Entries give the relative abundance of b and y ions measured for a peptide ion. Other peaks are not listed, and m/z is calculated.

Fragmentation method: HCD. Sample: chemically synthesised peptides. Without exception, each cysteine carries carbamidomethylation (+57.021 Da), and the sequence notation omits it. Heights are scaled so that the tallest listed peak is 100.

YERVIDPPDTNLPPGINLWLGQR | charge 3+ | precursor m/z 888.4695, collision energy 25
360.199 2 y3
473.283 2 y4
543.267 3 b9^2
577.327 2 y10^2
593.791 2 b10^2
625.854 100 y11^2
650.812 17 b11^2
659.362 4 y5
661.367 3 b5
682.396 4 y12^2
707.354 33 b12^2
755.880 4 b13^2
776.394 33 b6
886.489 5 y7
889.460 89 b16^2
944.507 7 y17^2
1085.526 4 b9
1153.648 16 y10
1250.700 41 y11
1300.617 5 b11
1413.701 20 b12

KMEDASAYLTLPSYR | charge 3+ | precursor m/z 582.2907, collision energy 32
175.119 6 y1
260.143 1 b2
261.637 13 y4^2
318.179 1 y5^2
338.182 1 y2
389.185 1 b3
425.214 5 y3
505.237 10 b9^2
522.267 100 y4
555.760 2 b10^2
575.249 1 b5
635.351 18 y5
662.281 3 b6
733.319 28 b7
736.399 39 y6
849.483 9 y7
896.382 29 b8
1009.466 6 b9
1012.546 1 y8
1110.514 4 b10

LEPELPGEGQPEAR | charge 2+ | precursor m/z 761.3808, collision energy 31
175.119 10 y1
243.134 9 b2
246.156 5 y2
340.187 39 b3
422.201 3 y8^2
469.229 7 b4
470.728 17 y9^2
472.251 8 y4
527.270 14 y10^2
582.313 8 b5
600.310 2 y5
640.318 32 y12^2
657.331 8 y6
786.374 3 y7
843.396 7 y8
865.430 6 b8
940.448 100 y9
1053.532 13 y10
1182.575 4 y11
1279.628 11 y12

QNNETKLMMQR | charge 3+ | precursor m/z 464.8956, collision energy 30
175.119 32 y1
283.133 2 y4^2
303.178 19 y2
403.722 10 y6^2
434.218 80 y3
454.246 19 y7^2
518.768 7 y8^2
565.258 100 y4
575.789 15 y9^2
632.810 11 y10^2
678.343 71 y5
806.438 8 y6
907.485 8 y7

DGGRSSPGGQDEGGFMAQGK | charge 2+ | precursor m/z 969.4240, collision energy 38
147.113 23 y1
204.134 100 y2
332.193 46 y3
386.178 24 b4
403.230 71 y4
450.202 4 b10^2
473.210 13 b5
507.715 10 b11^2
534.270 27 y5
560.242 56 b6
572.237 17 b12^2
600.747 5 b13^2
629.258 36 b14^2
702.792 17 b15^2
714.317 16 b8
738.360 10 y7
768.313 3 b16^2
771.338 18 b9
795.382 14 y8
899.397 48 b10
911.910 14 y19^2
924.424 11 y9
1014.424 92 b11
1143.466 29 b12
1200.488 15 b13
1257.509 48 b14
1378.606 9 y14
1404.578 22 b15
1535.618 10 b16

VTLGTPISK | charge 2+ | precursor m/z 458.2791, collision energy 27
147.113 2 y1
201.123 41 b2
234.145 4 y2
273.168 1 y5^2
314.207 1 b3
347.229 1 y3
358.221 7 y7^2
371.229 1 b4
408.745 6 y8^2
444.282 16 y4
472.277 1 b5
545.329 6 y5
569.329 1 b6
602.351 57 y6
682.413 1 b7
715.435 100 y7
769.445 1 b8
816.483 30 y8

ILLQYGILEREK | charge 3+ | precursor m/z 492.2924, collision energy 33
147.113 5 y1
216.632 1 y3^2
227.175 52 b2
276.155 2 y2
337.695 5 y5^2
340.259 2 b3
394.237 3 y6^2
422.748 8 y7^2
432.257 13 y3
468.318 2 b4
504.280 32 y8^2
561.299 24 y4
568.309 29 y9^2
624.851 89 y10^2
674.383 53 y5
681.393 45 y11^2
688.403 3 b6
787.467 13 y6
801.487 1 b7
844.489 61 y7
1007.552 100 y8
1135.611 13 y9
1248.695 1 y10

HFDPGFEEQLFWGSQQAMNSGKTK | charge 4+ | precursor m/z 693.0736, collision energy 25
147.113 4 y1
285.135 2 b2
351.156 6 b6^2
400.162 10 b3
415.677 14 b7^2
474.898 2 y13^3
480.198 17 b8^2
523.921 6 y14^3
544.228 8 b9^2
554.236 26 b5
561.615 2 y15^3
590.293 6 y11^2
600.770 16 b10^2
604.302 3 y16^3
618.804 38 y12^2
634.352 3 y6
674.304 10 b11^2
690.330 3 y18^3
701.304 38 b6
711.843 67 y13^2
739.353 6 y19^3
765.392 4 y7
767.344 4 b12^2
785.378 100 y14^2
830.347 29 b7
836.429 5 y8
841.378 4 b22^3
841.920 47 y15^2
905.949 19 y16^2
959.389 8 b8
970.470 13 y17^2
1087.448 19 b9
1200.532 8 b10

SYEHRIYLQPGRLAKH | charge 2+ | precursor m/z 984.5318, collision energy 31
156.077 14 y1
673.305 9 b5
726.433 14 y12^2
750.889 9 b12^2
778.468 11 y7
794.963 68 y13^2
842.950 7 b14^2
906.997 100 b15^2
1019.611 3 y9
1062.537 5 b8
1182.674 6 y10
1190.595 11 b9
1295.758 10 y11

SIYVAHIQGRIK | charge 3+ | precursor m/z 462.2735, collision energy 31
147.113 21 y1
201.123 18 b2
260.197 3 y2
364.187 2 b3
416.298 1 y3
426.264 33 y7^2
461.783 70 y8^2
463.255 7 b4
473.319 8 y4
511.317 23 y9^2
563.312 1 b10^2
592.849 100 y10^2
601.378 29 y5
714.462 31 y6
851.521 10 y7
922.558 17 y8

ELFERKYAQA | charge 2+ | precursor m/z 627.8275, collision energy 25
218.114 47 y2
243.134 45 b2
289.151 26 y3
368.709 6 y6^2
390.202 10 b3
433.230 3 y7^2
452.214 13 y4
483.756 7 b7^2
506.764 77 y8^2
519.274 14 b8^2
563.306 72 y9^2
580.309 8 y5
583.304 100 b9^2
675.346 11 b5
736.410 29 y6
803.441 31 b6
865.453 22 y7
966.504 44 b7
1012.521 42 y8
1037.542 54 b8

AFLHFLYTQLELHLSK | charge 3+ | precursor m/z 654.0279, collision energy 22
147.113 24 y1
219.113 40 b2
234.145 37 y2
332.197 12 b3
347.229 8 y3
363.711 9 y6^2
420.253 13 y7^2
469.256 28 b4
484.282 43 y8^2
484.288 43 y4
497.263 14 b8^2
534.806 28 y9^2
561.293 31 b9^2
597.372 42 y5
616.338 35 y10^2
617.835 29 b10^2
672.880 12 y11^2
682.356 14 b11^2
726.414 100 y6
729.408 30 b6
746.414 46 y12^2
807.427 36 b13^2
814.943 85 y13^2
839.499 79 y7
863.969 31 b14^2
871.485 68 y14^2
892.472 38 b7
907.485 27 b15^2
967.557 23 y8
1121.578 25 b9